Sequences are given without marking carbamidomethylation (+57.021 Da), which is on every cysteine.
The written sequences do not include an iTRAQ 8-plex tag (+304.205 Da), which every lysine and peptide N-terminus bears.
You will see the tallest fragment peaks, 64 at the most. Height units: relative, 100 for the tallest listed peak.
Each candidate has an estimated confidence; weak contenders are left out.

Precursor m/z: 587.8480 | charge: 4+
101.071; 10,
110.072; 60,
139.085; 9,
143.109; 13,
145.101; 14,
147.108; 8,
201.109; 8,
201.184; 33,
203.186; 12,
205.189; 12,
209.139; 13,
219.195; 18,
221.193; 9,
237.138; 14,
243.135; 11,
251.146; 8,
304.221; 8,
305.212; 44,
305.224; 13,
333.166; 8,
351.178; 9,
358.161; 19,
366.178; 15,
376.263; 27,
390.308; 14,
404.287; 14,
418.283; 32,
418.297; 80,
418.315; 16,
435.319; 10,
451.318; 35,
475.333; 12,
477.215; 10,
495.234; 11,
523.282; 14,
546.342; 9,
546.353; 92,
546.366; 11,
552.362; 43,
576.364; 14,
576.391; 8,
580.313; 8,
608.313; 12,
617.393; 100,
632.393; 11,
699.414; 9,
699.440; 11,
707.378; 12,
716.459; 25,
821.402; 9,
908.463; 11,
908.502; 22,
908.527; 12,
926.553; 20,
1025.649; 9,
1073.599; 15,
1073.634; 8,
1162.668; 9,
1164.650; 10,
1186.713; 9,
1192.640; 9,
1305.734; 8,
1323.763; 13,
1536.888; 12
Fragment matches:
imm. Q	101.071
imm. H	110.072
int. LE	243.135
cleaved tag	305.212
int. HVN	351.178
int. LED	358.161
int. DIH	366.178
a1+	390.308
b1+	418.297
y1+	451.318
b2+	546.353
y2+	552.362
b3+	617.393
y3+	699.440
b4+	716.459
y5+	926.553
y6+	1025.649
b7+	1073.599
y7+	1162.668
b8+	1186.713
b9-H2O+	1305.734
b9+	1323.763
b11+	1536.888
Possible peptides:
1. LQAVLEDIHVNLFTK (99%)
Modified residues: only the fixed ones
Formula: C94[13C]14H178N26[15N]2O29
Share of listed intensity explained: 56%
Cleavages seen: 12 of 14
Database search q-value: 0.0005
Protein match: Glutamate--tRNA ligase (EPRS1, A0ABI7W2Q3)
Location: 1407-1421
Protein's organism: Felis catus

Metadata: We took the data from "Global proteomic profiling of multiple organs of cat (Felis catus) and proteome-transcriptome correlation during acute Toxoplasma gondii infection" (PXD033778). Derived from Felis catus. Experimental condition: time: 7 days post-infection. Digested with trypsin. Instrument: TripleTOF 5600.